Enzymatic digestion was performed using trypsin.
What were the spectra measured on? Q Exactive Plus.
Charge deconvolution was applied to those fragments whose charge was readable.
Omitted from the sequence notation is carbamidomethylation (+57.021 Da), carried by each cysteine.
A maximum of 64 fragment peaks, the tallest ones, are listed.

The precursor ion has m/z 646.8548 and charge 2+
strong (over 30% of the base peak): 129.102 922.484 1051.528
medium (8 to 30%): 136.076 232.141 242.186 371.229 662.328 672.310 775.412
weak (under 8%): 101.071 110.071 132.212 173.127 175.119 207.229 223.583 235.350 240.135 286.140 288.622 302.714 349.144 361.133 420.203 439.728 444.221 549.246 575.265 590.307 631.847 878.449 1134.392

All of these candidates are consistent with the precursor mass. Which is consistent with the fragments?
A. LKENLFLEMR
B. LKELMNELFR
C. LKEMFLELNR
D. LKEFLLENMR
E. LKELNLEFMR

D: LKEFLLENMR. Matched b and y fragment ions: 6 for A, 6 for B, 6 for C, 10 for D and 6 for E.

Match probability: 99%
Ions assigned: 175.12 (y1), 242.19 (b2), 371.23 (b3), 420.20 (y3), 549.25 (y4), 590.31 (y9(2+)), 662.33 (y5), 775.41 (y6), 922.48 (y7), 1051.53 (y8)